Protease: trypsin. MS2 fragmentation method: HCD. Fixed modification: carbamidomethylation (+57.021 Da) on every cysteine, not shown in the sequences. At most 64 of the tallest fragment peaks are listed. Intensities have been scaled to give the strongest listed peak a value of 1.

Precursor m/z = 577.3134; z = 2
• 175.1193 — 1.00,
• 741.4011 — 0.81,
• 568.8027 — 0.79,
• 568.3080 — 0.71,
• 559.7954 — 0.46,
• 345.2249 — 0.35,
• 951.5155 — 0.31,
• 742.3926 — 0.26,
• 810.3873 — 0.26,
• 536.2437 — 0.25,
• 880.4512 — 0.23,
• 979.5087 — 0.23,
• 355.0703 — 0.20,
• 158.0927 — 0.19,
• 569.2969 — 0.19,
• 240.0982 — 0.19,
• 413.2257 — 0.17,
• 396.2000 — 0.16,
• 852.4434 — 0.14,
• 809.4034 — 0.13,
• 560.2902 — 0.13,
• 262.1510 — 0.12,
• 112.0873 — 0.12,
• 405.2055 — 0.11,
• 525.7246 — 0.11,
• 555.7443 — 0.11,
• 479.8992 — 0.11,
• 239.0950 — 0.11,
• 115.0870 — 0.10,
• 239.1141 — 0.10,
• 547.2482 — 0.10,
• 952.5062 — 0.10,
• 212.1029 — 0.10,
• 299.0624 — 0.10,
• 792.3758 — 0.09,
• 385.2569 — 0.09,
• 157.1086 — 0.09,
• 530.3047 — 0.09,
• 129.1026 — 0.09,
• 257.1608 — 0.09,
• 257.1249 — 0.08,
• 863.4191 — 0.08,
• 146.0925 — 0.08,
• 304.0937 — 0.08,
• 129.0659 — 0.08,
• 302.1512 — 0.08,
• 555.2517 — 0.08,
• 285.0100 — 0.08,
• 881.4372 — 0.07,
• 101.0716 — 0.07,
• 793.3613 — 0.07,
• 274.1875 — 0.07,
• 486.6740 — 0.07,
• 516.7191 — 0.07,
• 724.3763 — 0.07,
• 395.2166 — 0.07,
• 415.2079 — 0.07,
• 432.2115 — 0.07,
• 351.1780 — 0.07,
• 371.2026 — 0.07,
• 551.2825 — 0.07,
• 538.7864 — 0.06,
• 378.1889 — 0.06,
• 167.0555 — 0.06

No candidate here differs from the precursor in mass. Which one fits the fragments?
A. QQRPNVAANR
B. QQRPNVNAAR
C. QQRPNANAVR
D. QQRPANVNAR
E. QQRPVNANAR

Selected: C, QQRPNANAVR. Ion types: b and y; matched: 7 for A, 7 for B, 11 for C, 6 for D and 6 for E.

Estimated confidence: 0.99
Fragment assignments: 101.0716 (a1), 112.0873 (imm R-NH3), 157.1086 (y1-H2O), 158.0927 (y1-NH3), 175.1193 (y1), 212.1029 (PN internal), 239.1141 (b2-H2O), 240.0982 (b2-NH3), 257.1249 (b2), 257.1608 (y2-NH3), 274.1875 (y2), 345.2249 (y3), 371.2026 (y7++), 395.2166 (b3-H2O), 396.2000 (b3-NH3), 405.2055 (b7++), 413.2257 (b3), 432.2115 (b8-NH3++), 530.3047 (y5), 568.3080 (p-H2O++), 568.8027 (p-NH3++), 724.3763 (y7-NH3), 741.4011 (y7), 792.3758 (b7-NH3), 809.4034 (b7), 863.4191 (b8-NH3), 951.5155 (a9), 979.5087 (b9)